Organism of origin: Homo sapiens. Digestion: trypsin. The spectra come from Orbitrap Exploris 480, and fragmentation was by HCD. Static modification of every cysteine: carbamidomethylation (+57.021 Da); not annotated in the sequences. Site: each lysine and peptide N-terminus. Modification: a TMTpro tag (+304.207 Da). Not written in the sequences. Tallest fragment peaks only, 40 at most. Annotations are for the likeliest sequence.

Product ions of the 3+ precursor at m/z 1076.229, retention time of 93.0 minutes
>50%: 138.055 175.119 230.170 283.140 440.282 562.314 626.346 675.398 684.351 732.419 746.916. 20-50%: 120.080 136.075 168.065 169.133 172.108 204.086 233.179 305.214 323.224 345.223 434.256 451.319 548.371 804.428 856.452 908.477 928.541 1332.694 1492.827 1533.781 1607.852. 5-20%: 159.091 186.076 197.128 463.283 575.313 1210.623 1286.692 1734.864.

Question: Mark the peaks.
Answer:
m/z 175.119: y1
m/z 345.223: y3
m/z 575.313: y5
m/z 1492.827: y10
m/z 746.916: y10++
m/z 1607.852: y11
m/z 804.428: y11++
m/z 434.256: b1
m/z 562.314: b2
m/z 675.398: b3
m/z 732.419: b4
m/z 928.541: b6
m/z 1286.692: b9
m/z 1734.864: b12
m/z 120.080: Imm-F
m/z 159.091: Imm-W
m/z 305.214: whole tag

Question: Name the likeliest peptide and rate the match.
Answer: EQLGPVTQEFWDNLEKETEGLR (near certain)